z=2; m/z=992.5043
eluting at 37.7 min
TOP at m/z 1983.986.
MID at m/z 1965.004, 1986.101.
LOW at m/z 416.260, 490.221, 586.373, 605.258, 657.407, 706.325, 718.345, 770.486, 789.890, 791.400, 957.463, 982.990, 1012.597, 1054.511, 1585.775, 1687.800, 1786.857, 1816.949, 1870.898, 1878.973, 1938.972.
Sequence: IGLDFC[Carbamidomethyl]K[Carbamidomethyl]YLVLDEADR, probability 40% or something else, probability 60%
Neutral mass: 1982.994 Da
Fragment assignments:
| m/z | ion |
|---|---|
| 1983.99 | prec |
| 718.35 | y6 |
| 1585.78 | y12 |
| 490.22 | y4 |
| 706.33 | b6 |
| 1870.90 | y15 |
| 605.26 | y5 |
| 1054.51 | b8 |

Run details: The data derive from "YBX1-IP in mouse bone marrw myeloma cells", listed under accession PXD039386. Organism of origin: Mus musculus. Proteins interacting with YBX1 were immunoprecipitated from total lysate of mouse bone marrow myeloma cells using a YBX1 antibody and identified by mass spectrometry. The sample: material: bone marrow myeloma cells; treatment: immunoprecipitation with anti-YBX1 antibody; extract: YBX1 immunoprecipitate, in-gel trypsin digest. The protease here was trypsin. Instrument: Q Exactive HF (fragmentation by CID).